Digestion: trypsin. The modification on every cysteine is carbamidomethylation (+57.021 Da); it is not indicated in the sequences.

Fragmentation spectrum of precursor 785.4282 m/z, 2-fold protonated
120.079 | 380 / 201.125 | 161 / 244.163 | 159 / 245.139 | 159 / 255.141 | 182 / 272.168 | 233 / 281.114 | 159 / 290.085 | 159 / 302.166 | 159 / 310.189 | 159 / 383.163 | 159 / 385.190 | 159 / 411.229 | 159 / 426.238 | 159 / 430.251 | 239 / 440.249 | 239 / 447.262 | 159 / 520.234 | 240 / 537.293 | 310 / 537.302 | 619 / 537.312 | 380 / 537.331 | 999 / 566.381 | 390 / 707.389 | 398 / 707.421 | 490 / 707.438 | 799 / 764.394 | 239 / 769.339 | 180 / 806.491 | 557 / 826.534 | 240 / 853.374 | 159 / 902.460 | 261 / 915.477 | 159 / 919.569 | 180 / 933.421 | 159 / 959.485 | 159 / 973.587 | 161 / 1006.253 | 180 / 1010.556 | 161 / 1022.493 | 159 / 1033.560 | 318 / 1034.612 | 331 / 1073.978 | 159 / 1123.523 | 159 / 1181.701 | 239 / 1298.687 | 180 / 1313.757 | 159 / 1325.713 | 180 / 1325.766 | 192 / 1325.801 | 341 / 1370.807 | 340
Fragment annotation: 272.17 is y2; 537.31 is y5; 707.42 is y7; 806.49 is y8; 919.57 is y9; 1034.61 is y10; 1325.71 is y13; 1298.69 is b13; 255.14 is y2-NH3; 902.46 is b9-H2O; 120.08 is immonium F
Peptide: MLGSFDLVGIPPAPR
Conf.: 99%
Molecular formula: C72H116N18O19S; Share of listed intensity explained: 25%; Bond coverage: 7 of 14; Measured neutral mass: 1568.842 Da